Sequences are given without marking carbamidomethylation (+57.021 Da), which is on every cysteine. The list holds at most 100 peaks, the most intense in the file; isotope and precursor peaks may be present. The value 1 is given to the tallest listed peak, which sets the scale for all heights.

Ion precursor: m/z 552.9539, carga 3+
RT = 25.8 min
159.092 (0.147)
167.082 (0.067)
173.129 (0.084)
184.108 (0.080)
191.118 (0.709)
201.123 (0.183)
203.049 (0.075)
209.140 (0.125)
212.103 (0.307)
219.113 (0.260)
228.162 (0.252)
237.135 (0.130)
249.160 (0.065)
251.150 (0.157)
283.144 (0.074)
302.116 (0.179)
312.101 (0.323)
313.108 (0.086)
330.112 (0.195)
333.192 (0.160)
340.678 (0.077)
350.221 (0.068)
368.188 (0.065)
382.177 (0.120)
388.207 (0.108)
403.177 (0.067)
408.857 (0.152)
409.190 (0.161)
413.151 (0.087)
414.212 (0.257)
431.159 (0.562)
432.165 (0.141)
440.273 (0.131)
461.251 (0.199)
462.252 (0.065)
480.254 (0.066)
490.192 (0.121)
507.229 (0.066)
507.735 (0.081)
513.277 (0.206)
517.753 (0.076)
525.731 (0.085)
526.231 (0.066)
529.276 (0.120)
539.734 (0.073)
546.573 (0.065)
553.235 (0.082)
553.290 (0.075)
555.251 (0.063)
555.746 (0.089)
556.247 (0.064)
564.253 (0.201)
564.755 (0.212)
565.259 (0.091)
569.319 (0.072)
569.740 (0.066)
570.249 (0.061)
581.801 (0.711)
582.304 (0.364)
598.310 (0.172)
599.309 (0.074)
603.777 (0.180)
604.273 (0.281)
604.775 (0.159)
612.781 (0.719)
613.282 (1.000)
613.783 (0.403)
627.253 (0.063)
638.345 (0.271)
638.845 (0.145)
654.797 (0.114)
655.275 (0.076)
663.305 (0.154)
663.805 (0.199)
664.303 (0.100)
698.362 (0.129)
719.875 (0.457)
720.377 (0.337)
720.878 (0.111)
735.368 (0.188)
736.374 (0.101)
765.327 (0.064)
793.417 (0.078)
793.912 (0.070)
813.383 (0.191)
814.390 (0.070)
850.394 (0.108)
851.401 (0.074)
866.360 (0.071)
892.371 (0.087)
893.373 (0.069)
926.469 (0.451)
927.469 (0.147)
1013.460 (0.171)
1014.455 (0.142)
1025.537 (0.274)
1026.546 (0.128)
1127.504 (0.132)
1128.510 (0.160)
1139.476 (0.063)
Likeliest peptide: AFYLHVLDEEHRK
Certainty: 0.99
Could also be: none found
PTMs: none
Precursor mass error: -1.3 ppm
Share of listed intensity explained: 35%
Cleavages seen: 10 of 12
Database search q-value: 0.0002
From protein: Catalase (CAT, F7D854)
Location: 481-493
Protein's organism: Equus caballus
Interpreted peaks:
191.118,a2
219.113,b2
340.678,y5-H2O^2
350.221,internal LHV
382.177,b3
414.212,internal YLH
440.273,y3
480.254,b8^2
513.277,y8^2
529.276,y12^3
569.319,y4
581.801,y9^2
582.304,y9^2+i
638.345,y10^2
638.845,y10^2+i
698.362,y5
719.875,y11^2
720.377,y11^2+i
720.878,y11^2+2i
793.417,y12^2
813.383,y6
814.390,y6+i
926.469,y7
927.469,y7+i
1025.537,y8
1026.546,y8+i

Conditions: Source organism: Equus caballus. Experimental condition: material: seminal plasma. Enzymatic digestion was performed using trypsin. Data were collected with HCD fragmentation on Q Exactive HF.